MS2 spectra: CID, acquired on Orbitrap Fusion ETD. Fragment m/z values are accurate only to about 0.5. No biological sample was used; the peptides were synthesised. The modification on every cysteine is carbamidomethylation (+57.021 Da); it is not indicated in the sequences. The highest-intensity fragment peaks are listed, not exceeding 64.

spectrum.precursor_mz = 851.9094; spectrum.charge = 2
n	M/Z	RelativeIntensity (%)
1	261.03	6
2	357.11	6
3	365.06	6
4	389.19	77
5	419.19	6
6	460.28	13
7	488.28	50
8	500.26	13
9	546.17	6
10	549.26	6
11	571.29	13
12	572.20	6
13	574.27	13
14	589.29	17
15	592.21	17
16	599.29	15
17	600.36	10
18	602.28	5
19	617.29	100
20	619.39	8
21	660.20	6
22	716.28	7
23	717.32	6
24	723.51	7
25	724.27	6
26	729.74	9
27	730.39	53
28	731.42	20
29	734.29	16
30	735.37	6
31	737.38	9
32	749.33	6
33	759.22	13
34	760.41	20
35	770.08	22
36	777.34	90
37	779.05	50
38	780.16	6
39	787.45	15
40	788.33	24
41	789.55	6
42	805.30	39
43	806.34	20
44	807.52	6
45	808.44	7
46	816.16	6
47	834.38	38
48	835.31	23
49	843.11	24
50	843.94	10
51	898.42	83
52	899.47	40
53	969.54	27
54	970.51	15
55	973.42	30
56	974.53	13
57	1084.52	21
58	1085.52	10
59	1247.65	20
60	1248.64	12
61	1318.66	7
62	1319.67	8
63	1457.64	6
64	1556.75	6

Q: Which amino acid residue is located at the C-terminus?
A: That is glutamine (Q).

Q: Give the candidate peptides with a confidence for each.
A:
#1 GAQQAYDAPAPSRGSVQ - very strong, 99%

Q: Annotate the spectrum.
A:
777.34 a8+
898.42 y9+
730.39 y7+
779.05 b16++ or y15-H2O++
899.47 y9+ iso1
805.30 b8+
973.42 b10+
969.54 y10+
843.11 prec-H2O++
788.33 b8-NH3+
1084.52 y11+
806.34 b8+ iso1
1247.65 y12+
731.42 y7+ iso1
734.29 b7+
970.51 y10+ iso1
974.53 b10+ iso1
1248.64 y12+ iso1
1085.52 y11+ iso1
619.39 b6+
716.28 b7-H2O+
1318.66 y13+
735.37 b7+ iso1
357.11 a4+
546.17 y5+
1457.64 b15+
602.28 b6-NH3+

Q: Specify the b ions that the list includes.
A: b6, b7, b8, b10 and b15.

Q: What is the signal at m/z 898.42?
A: m/z 898.42 corresponds to y9+, i.e. the last 9 residues (PAPSRGSVQ), charge 1+.

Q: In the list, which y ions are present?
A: y5, y7, y9, y10, y11, y12 and y13.